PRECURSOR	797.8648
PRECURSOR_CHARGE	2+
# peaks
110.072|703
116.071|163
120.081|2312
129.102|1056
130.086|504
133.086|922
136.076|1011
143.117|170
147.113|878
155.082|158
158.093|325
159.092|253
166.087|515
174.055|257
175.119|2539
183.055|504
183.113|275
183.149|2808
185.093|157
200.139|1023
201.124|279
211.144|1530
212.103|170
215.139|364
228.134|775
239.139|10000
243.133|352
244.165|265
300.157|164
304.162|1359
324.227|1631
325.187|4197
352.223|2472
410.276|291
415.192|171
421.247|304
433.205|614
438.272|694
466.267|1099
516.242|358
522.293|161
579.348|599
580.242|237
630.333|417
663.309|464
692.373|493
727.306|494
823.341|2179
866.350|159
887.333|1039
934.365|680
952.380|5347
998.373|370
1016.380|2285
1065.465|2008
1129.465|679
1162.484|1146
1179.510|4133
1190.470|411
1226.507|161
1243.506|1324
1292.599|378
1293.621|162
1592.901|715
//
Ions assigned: 175.119 [y1], 304.162 [y2], 433.205 [y3], 580.242 [y4], 727.306 [y5], 887.333 [y6], 1016.380 [y7], 1129.465 [y8], 1243.506 [y9], 239.139 [b2], 352.223 [b3], 466.267 [b4], 579.348 [b5], 158.093 [y1-NH3], 415.192 [y3-H2O], 516.242 [y4-CH4SO], 663.309 [y5-CH4SO], 823.341 [y6-CH4SO], 952.380 [y7-CH4SO], 998.373 [y7-H2O], 1065.465 [y8-CH4SO], 1179.510 [y9-CH4SO], 1292.599 [y10-CH4SO], 211.144 [a2], 324.227 [a3], 438.272 [a4], 200.139 [int. IN-CO], 215.139 [int. IE-CO], 228.134 [int. IN], 243.133 [int. IE], 325.187 [int. PIN], 120.081 [imm. F]
Possible peptides:
- [+27.9949]-LPINIEC[+57.0215]FM[+15.9949]EER 0.90
Formula: C68H107N17O23S2
Calculated monoisotopic mass: 1593.7167 Da
Precursor error: -1.0 ppm
Explained intensity: 77%

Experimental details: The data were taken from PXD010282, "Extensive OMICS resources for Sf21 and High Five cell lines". Species listed for the study: Spodoptera frugiperda and Trichoplusia ni. Conditions of this sample: strain: Sf21; material: cells; extract: tryptic peptides, high pH reversed-phase prefractionated; method: MaxQuant Andromeda peak list, HCD FTMS. The protease here was trypsin. The peak lists were processed by MaxQuant, which moves fragments of known charge to their 1+ m/z.